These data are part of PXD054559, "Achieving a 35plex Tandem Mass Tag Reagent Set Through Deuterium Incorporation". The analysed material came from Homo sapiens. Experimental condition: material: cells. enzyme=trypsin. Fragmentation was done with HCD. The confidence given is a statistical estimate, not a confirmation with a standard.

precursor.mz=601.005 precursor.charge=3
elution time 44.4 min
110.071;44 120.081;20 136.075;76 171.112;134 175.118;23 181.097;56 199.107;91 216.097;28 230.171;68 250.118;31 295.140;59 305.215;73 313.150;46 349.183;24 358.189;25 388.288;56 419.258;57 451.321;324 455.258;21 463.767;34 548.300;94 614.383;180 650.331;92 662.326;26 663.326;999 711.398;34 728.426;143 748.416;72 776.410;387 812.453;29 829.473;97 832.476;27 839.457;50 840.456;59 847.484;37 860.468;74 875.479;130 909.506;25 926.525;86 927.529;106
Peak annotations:
451.321  y1
614.383  y2
728.426  y3
829.473  y4
926.525  y5
463.767  y5 2+
419.258  b1
548.300  b2
663.326  b3
776.410  b4
875.479  b5
711.398  y3-NH3
812.453  y4-NH3
909.506  y5-NH3
455.258  y5-NH3 2+
748.416  a4
847.484  a5
171.112  int PT-CO
181.097  int PT-H2O
199.107  int PT
216.097  int TN
295.140  int PTN-H2O
313.150  int PTN
136.075  Imm-Y
305.215  cleaved tag
Candidate sequences: {"[TMTpro]-NEDIVPTNYK[TMTpro]": "firm, 99%"}
Mods: a TMTpro tag on the N-terminus and a TMTpro tag on K10
Elemental formula: C68[13C]14H131N15[15N]4O25
Matched intensity: 82%
Backbone bonds with an ion: 9 of 9
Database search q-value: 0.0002
From protein: Peroxisomal membrane protein PMP34 (SLC25A17, O43808)
Residues: 138-147
Order not fixed by the main ion series: none